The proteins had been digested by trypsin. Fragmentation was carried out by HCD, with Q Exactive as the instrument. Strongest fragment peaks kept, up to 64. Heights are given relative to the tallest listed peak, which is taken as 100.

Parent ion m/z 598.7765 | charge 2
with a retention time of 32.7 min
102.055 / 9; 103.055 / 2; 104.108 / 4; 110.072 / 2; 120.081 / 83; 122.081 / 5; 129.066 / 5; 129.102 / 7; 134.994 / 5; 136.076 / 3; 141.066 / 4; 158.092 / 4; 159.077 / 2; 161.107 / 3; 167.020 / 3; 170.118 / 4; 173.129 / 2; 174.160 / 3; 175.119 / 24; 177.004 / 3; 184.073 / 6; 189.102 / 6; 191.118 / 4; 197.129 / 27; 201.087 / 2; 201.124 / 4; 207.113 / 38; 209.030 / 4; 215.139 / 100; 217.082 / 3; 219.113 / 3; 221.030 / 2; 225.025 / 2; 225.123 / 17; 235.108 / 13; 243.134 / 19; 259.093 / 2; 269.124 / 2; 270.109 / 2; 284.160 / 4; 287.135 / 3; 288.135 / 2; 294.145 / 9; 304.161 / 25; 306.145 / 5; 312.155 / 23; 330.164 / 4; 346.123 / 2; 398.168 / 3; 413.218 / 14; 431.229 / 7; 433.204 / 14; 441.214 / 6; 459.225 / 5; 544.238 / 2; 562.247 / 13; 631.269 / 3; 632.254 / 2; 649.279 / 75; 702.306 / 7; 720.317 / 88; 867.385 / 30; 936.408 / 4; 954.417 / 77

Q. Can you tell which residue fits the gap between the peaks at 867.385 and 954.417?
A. Delta = 87.032; match: serine (S) (residue mass 87.032).

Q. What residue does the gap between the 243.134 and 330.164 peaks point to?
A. It works out to 87.030, which fits serine (S) (residue mass 87.032).

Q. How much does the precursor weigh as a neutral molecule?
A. 1195.538 Da, i.e. (m/z − 1.00728) × 2.

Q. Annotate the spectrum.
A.
mz,ion
102.06,a1
120.08,imm. F
141.07,AS-18 internal
158.09,y1-17
159.08,AS internal
173.13,LS-28 internal
175.12,y1
191.12,FA-28 internal
201.12,LS internal
207.11,SF-28 internal
215.14,a2
217.08,SE internal
219.11,FA internal
225.12,b2-18
235.11,SF internal
243.13,b2
259.09,EE internal
287.14,y2-17
288.14,SFA-18 internal
304.16,y2
306.15,SFA internal
312.16,b3-18
330.16,b3
346.12,SEE internal
433.20,y3
459.23,b4-18
544.24,y4-18
562.25,y4
631.27,y5-18
632.25,y5-17
649.28,y5
702.31,y6-18
720.32,y6
867.39,y7
936.41,y8-18
954.42,y8

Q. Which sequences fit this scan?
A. {"ELSFASEEER": "99%"}